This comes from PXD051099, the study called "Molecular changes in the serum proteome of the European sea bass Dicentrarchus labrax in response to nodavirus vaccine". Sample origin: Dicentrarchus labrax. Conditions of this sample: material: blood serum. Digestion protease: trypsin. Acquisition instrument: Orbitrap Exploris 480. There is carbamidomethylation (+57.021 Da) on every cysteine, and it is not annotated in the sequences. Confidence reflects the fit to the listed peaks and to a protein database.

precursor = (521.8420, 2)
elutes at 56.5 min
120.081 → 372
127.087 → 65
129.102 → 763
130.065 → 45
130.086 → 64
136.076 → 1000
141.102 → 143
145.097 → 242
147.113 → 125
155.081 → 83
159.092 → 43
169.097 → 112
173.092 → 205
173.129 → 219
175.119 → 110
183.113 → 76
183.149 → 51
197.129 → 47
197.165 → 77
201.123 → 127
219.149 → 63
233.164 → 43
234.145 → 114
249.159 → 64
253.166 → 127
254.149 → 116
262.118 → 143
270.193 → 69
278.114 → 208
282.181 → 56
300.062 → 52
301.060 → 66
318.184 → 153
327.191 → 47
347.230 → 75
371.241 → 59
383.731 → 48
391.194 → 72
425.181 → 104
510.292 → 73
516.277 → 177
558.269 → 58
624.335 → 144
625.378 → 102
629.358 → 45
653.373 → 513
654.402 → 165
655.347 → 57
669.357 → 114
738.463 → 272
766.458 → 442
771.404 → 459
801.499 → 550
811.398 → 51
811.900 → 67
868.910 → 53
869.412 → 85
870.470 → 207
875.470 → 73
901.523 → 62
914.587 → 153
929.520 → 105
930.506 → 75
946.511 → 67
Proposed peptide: KIFGLLPVR
Est. probability: 65%
Precursor neutral mass: 1041.669 Da
Interpreted peaks: y7 = 801.499; immonium F = 120.081; y8 = 914.587; y1 = 175.119; y3 = 371.241